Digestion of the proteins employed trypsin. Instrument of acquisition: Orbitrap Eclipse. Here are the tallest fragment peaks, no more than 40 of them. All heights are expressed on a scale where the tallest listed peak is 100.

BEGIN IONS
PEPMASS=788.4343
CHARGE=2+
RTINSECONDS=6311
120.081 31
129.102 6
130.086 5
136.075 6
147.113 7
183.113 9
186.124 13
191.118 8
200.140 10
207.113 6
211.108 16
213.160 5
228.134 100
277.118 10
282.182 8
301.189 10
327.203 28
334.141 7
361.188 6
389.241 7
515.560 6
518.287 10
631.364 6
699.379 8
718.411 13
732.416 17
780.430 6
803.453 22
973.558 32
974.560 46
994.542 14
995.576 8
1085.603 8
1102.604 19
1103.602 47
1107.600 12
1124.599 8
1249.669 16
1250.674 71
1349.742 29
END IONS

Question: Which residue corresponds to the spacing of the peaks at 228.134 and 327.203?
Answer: The match is valine (V): gap 99.069, residue mass 99.068.

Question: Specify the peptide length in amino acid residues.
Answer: 14 residues long.

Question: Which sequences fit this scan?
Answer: INVFEGLATLELEK
Reliability: very strong, 99%
Other possibilities: none

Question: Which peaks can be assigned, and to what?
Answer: {"228.134": "b2", "973.558": "y9", "120.081": "imm F", "327.203": "b3", "803.453": "y7", "1102.604": "y10", "732.416": "y6", "1249.669": "y11", "211.108": "b2-17", "518.287": "y4", "200.140": "a2", "277.118": "int(FE)", "389.241": "y3", "334.141": "int(FEG)", "147.113": "y1", "631.364": "y5", "361.188": "int(NVF)", "129.102": "y1-18", "130.086": "y1-17"}

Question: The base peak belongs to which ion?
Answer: m/z 228.134 is due to b2, that is, the first 2 residues (IN), charge 1+.